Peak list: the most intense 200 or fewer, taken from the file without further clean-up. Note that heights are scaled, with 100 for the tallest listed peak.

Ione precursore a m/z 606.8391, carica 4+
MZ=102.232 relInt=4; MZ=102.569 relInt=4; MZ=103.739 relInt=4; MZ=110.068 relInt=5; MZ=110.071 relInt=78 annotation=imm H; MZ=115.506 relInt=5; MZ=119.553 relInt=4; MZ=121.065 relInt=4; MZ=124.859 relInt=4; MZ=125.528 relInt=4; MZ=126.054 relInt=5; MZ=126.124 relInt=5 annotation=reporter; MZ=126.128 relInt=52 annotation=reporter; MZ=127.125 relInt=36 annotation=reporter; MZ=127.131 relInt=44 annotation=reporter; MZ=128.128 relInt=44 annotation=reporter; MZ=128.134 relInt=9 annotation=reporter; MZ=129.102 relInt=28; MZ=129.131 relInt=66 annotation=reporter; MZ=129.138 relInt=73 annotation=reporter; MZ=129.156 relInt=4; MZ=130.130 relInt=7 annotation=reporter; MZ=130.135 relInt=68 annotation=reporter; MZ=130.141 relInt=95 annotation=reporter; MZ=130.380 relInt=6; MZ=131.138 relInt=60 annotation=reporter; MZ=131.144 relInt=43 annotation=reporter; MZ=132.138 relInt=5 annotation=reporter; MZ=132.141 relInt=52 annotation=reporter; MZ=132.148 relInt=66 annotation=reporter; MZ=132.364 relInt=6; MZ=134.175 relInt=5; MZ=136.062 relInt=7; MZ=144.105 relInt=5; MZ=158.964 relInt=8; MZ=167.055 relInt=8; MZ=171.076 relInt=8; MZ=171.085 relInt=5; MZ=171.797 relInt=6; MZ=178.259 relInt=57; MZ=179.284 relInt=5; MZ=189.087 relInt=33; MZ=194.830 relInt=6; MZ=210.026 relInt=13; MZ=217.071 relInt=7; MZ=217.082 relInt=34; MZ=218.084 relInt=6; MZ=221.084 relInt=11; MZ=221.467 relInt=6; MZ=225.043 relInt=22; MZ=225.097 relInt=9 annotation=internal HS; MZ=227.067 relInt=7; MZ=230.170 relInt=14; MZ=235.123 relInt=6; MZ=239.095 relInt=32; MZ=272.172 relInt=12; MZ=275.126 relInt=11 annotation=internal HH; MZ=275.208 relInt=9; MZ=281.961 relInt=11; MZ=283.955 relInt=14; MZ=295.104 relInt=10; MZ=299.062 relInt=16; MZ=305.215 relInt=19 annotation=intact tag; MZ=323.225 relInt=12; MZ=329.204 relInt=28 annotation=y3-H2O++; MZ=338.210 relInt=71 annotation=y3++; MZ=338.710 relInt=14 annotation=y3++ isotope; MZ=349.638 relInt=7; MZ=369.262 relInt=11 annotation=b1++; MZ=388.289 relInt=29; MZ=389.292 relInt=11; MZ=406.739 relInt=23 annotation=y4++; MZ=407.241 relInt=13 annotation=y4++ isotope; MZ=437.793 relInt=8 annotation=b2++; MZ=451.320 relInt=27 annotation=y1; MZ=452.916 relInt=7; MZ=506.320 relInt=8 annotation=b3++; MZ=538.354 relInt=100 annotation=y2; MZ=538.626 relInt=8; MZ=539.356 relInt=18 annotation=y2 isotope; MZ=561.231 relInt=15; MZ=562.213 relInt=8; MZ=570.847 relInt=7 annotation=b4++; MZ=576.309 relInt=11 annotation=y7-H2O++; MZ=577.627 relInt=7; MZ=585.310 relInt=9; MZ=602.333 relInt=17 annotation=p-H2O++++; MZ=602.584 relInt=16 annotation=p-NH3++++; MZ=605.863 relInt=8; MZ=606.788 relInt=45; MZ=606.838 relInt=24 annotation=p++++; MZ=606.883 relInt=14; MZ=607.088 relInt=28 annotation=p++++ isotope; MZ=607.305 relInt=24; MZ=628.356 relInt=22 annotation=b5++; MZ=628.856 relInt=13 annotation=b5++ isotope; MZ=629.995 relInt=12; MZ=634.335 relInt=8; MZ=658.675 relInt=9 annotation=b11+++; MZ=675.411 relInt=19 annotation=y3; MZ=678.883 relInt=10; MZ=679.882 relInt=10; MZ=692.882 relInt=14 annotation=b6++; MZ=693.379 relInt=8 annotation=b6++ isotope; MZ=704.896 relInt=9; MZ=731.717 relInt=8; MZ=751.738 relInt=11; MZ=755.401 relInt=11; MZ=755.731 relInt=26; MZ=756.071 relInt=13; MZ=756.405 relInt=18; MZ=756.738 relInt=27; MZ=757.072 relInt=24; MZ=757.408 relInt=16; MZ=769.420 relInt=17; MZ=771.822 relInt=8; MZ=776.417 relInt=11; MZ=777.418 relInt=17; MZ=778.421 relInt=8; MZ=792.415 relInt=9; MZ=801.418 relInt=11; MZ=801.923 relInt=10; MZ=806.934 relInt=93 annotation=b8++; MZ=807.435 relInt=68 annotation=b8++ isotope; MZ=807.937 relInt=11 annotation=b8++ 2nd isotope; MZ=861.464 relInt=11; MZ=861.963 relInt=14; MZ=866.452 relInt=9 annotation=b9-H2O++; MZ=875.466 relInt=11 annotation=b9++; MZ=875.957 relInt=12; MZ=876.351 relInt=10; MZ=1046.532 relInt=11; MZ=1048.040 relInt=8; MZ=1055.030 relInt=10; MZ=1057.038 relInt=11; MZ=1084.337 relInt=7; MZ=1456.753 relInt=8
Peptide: [TMTpro]-K[TMTpro]HHEDEIDHHSK[TMTpro] (very high, 99%)
Modified residues: a TMTpro tag on the N-terminus, a TMTpro tag on K1 and a TMTpro tag on K12
Protein match: ATPase inhibitor, mitochondrial (Atp5if1, O35143)
Location: 72-83
Species: Mus musculus

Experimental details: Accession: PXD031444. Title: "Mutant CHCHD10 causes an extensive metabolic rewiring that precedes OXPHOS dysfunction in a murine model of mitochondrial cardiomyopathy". The sample was obtained from Mus musculus. Conditions of this sample: material: heart. The sample was digested using trypsin. Acquisition details: instrument Orbitrap Fusion Lumos, fragmentation HCD.